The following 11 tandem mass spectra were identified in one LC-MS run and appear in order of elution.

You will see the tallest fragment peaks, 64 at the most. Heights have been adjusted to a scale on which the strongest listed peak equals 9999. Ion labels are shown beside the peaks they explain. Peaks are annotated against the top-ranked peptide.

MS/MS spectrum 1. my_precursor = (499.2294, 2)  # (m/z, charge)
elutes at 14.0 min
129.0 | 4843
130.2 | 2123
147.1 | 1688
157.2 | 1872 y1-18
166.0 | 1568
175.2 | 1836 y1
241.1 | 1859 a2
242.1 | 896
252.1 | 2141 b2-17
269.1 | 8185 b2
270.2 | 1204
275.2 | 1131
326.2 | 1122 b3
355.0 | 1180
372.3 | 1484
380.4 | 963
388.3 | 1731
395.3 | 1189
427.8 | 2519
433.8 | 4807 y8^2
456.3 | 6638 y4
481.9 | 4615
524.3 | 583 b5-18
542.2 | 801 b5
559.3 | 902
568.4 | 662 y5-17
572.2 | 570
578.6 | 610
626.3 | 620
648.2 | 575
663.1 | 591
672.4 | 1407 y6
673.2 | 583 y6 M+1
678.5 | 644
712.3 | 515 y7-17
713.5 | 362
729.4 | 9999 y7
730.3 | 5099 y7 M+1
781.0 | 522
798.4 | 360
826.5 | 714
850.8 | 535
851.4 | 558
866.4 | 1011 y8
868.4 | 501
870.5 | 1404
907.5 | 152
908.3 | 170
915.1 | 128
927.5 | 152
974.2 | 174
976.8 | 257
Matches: {"MHGSEPPSR": "99%"}

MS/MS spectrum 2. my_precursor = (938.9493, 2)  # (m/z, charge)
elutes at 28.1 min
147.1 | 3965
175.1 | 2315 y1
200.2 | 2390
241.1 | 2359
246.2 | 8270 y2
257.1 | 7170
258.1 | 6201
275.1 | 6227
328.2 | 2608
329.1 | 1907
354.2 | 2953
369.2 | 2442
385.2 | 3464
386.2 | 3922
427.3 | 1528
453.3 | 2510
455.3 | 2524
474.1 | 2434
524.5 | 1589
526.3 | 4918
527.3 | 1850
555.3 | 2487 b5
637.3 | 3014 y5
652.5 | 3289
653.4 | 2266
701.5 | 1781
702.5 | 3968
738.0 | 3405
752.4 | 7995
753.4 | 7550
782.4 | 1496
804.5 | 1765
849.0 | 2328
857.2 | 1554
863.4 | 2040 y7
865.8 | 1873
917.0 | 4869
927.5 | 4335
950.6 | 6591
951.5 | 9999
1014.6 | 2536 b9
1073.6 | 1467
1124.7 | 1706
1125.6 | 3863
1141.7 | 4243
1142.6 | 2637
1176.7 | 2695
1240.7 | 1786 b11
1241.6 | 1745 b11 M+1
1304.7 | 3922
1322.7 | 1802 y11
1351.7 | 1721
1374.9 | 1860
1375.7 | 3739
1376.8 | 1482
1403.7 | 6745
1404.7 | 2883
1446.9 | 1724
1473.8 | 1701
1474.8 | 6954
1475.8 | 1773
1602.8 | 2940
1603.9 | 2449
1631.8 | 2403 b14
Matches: {"VARVEQTETPEMMEAR": "90%"}

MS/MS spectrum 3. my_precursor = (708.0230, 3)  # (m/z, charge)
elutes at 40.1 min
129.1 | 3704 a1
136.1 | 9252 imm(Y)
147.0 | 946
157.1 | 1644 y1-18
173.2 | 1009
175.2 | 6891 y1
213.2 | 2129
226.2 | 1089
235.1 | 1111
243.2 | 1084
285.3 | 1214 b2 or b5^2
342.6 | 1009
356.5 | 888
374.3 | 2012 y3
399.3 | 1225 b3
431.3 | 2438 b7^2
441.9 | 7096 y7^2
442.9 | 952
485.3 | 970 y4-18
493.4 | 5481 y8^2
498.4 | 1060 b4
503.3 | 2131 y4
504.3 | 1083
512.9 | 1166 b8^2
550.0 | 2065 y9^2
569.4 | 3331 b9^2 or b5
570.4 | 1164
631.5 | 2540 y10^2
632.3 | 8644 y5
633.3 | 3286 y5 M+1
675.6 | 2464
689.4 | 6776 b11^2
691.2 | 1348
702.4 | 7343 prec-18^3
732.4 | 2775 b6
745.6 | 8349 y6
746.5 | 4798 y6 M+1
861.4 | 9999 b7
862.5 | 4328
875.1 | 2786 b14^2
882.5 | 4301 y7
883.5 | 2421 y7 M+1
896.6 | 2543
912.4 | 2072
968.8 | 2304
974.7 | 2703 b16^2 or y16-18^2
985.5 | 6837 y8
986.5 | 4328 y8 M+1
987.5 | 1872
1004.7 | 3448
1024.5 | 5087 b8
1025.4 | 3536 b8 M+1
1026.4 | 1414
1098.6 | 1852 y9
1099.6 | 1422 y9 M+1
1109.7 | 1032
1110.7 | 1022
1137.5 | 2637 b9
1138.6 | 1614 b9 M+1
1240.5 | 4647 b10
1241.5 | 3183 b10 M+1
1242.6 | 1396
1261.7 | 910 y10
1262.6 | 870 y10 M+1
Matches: {"RQNVAYEYLCHLEEAKR": "90%"}

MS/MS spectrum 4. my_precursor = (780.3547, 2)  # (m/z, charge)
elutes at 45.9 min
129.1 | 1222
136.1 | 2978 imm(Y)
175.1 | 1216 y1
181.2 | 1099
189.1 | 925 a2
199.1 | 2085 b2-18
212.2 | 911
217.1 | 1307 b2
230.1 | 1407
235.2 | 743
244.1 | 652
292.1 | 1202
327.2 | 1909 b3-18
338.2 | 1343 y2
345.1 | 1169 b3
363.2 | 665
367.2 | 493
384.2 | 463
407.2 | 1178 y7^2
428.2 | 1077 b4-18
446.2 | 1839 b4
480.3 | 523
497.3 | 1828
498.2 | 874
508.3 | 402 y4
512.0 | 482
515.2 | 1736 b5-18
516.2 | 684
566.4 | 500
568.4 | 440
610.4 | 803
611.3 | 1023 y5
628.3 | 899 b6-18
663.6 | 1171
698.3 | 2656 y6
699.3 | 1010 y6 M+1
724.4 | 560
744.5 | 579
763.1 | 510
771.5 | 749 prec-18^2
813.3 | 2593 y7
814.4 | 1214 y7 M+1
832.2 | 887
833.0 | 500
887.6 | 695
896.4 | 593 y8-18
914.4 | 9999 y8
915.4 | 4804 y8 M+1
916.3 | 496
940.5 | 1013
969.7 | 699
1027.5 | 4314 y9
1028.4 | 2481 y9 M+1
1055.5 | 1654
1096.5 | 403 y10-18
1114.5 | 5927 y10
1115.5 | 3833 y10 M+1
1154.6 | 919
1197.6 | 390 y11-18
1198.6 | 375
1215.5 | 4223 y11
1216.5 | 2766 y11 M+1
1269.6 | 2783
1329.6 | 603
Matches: {"DTQTSITDSCAVYR": "90%"}

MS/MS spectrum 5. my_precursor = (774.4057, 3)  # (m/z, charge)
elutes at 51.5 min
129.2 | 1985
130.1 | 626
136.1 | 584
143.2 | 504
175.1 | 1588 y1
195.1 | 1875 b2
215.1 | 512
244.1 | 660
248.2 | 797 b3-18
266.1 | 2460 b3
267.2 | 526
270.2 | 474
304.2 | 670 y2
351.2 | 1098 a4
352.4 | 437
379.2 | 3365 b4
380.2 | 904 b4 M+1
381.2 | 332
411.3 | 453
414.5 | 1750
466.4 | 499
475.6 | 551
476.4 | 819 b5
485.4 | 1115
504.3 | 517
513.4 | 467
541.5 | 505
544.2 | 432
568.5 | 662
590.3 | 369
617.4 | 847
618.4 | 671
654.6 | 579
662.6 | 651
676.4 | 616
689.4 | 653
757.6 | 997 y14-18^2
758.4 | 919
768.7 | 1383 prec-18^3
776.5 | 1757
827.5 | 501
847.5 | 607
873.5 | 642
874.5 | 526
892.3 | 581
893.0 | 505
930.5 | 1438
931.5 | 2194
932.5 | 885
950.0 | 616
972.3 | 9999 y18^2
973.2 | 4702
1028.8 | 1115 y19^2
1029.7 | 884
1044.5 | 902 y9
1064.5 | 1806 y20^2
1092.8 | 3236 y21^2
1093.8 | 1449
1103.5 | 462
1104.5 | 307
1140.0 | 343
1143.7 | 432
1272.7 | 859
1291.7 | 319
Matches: {"HGAIPVTNLMAGDRVIVSGEER": "90%"}

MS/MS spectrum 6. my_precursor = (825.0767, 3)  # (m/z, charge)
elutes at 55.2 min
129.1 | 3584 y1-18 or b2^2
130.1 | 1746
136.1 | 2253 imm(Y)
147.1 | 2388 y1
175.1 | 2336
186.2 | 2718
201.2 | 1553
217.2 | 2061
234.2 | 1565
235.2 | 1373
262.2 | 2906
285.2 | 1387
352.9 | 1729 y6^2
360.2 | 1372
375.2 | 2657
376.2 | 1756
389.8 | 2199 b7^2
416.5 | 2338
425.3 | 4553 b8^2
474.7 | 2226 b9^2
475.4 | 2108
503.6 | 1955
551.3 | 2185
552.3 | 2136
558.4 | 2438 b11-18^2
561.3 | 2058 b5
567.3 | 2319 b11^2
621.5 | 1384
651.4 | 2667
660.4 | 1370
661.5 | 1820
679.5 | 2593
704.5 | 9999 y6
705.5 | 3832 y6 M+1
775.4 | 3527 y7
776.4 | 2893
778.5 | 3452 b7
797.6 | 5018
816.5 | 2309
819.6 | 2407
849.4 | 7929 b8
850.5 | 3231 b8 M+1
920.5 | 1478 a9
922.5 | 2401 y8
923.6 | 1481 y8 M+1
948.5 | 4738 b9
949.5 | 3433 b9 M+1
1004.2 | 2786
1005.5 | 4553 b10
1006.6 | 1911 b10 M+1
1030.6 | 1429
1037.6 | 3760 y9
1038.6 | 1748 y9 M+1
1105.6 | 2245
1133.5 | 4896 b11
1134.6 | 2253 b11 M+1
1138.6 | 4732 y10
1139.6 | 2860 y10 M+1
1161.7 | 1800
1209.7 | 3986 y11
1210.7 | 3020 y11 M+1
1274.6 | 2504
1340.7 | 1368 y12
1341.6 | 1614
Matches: {"VRYAACNAVGQMATDFAPGFQKK": "90%"}

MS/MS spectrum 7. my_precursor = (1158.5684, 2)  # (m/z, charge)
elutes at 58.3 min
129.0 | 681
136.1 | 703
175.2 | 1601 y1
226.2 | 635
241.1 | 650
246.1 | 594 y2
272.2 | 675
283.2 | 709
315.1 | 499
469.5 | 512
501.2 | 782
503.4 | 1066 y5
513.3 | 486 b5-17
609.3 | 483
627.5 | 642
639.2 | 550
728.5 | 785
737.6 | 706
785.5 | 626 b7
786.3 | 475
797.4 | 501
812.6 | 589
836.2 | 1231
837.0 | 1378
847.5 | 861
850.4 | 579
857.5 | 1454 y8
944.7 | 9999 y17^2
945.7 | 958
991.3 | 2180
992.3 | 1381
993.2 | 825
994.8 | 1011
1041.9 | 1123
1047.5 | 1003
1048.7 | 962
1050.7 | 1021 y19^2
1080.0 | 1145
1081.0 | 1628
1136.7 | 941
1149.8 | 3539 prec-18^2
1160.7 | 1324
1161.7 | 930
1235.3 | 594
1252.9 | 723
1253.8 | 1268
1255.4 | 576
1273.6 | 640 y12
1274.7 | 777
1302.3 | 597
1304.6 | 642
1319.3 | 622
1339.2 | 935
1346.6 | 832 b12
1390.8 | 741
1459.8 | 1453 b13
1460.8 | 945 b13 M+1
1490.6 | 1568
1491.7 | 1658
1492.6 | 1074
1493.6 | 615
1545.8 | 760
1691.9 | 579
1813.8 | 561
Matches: {"LCPDTRVEETMALPQEGSLAR": "90%"}

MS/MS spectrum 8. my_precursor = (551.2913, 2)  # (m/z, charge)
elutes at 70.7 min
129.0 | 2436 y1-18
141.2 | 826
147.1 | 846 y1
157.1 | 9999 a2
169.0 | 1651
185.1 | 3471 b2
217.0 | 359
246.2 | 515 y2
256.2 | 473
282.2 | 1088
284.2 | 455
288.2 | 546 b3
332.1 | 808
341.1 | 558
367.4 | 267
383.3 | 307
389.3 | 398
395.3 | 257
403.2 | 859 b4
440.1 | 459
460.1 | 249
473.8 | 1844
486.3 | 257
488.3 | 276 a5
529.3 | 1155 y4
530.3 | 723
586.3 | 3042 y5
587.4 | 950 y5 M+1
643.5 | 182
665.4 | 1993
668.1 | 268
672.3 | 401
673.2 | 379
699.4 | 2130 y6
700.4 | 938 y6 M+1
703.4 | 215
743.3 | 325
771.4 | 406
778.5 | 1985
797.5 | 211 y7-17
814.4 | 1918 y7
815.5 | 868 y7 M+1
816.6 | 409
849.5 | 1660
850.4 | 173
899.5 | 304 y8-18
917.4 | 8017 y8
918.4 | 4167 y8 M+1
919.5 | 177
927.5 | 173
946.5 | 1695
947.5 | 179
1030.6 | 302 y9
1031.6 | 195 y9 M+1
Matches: {"ALCDLGPWVK": "90%"}

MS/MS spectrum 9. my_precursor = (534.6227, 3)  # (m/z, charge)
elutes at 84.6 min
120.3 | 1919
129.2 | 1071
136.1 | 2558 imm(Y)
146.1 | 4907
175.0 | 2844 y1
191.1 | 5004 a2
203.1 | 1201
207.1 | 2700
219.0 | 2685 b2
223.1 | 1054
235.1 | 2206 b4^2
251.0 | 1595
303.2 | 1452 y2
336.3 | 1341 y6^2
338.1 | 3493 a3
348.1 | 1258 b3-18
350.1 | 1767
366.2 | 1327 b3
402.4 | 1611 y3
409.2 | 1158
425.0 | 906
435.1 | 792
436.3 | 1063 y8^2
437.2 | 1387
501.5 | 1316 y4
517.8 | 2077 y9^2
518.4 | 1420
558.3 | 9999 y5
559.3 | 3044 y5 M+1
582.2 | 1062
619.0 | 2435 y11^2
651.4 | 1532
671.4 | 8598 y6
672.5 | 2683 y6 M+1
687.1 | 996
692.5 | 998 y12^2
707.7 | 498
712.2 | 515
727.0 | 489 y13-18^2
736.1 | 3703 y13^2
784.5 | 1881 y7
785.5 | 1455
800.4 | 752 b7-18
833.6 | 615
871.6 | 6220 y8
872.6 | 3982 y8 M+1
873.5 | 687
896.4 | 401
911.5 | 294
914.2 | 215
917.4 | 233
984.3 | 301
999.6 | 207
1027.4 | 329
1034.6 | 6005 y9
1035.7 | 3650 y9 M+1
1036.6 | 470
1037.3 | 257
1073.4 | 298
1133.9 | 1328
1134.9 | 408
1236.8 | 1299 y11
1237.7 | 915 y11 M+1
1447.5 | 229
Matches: {"MSFCVYSILGVVKR": "90%"}

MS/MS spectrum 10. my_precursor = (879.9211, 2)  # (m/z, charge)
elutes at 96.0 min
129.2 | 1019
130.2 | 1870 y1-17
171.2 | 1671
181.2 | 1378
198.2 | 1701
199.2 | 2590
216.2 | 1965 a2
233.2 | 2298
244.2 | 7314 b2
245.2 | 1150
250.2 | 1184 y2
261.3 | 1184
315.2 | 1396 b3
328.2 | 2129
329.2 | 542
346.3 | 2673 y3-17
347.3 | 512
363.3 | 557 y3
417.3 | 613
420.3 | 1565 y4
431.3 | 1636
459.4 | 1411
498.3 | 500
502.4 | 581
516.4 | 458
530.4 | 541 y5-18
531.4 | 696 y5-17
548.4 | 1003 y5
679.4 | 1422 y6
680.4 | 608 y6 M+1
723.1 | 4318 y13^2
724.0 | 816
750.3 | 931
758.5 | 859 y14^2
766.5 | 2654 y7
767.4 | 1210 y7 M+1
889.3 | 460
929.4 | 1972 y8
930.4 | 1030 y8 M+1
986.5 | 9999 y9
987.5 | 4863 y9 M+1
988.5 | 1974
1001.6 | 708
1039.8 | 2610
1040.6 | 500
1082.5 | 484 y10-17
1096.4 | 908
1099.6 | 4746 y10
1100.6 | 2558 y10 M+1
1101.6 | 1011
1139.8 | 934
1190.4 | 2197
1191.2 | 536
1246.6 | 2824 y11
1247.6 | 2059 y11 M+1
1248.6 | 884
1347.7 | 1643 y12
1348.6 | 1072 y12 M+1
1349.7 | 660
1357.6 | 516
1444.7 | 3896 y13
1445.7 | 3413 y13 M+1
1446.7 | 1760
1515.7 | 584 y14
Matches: {"GWAPTFLGYSMQGLCK": "90%"}

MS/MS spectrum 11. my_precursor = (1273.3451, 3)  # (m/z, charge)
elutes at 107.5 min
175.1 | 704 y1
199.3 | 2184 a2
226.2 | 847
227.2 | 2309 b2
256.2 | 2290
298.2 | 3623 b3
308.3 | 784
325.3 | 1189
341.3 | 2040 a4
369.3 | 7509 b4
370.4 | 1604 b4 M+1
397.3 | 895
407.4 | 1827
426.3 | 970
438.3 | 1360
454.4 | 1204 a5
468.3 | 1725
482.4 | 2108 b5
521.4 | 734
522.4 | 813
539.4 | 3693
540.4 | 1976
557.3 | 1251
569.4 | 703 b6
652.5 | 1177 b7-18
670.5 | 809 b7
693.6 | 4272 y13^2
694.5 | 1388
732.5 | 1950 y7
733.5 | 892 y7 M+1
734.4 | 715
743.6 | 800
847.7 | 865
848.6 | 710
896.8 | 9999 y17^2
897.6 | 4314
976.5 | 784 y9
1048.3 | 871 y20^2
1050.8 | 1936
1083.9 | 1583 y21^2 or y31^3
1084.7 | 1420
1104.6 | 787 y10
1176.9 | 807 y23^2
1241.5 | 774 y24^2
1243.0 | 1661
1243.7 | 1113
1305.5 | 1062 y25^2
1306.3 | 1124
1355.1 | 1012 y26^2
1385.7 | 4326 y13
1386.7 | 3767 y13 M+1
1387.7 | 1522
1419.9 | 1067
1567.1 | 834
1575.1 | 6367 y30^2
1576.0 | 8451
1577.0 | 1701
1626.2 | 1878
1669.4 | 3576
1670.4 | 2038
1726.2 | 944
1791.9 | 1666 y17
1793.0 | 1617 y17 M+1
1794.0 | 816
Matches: {"LIAALSTPSQQVQESVASCLPPLVPAIKEDAGGMIQR": "90%"}

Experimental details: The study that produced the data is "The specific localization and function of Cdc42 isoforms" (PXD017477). Organism(s): Homo sapiens. The proteins were cleaved with trypsin. Instrument = Orbitrap Fusion; fragmentation = HCD. The fragment scans are low resolution (about ±0.5 m/z).